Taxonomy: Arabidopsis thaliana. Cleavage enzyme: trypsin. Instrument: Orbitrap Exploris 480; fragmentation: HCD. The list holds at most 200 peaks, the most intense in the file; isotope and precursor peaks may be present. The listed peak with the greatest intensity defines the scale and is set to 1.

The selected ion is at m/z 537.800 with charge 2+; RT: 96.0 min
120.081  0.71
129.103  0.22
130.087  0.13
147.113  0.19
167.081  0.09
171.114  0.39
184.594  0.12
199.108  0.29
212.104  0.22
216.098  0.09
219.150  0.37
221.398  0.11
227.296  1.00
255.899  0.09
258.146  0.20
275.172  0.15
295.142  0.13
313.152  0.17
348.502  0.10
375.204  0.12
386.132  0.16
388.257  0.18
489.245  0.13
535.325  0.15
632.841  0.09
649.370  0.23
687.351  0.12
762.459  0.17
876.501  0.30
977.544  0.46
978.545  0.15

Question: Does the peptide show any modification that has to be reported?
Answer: Nope.

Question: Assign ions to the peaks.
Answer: 147.113 y(1), 275.172 y(2), 388.257 y(3), 535.325 y(4), 649.370 y(5), 762.459 y(6), 876.501 y(7), 977.544 y(8), 199.108 b(2), 313.152 b(3), 687.351 b(6), 129.103 y(1)-H2O, 130.087 y(1)-NH3, 258.146 y(2)-NH3, 295.142 b(3)-H2O, 171.114 a(2), 216.098 TN internal, 375.204 INF internal, 489.245 NINF internal, 120.081 F immonium, 978.545 y(8) iso1

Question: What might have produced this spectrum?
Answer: PTNINFLQK
Confidence: 99%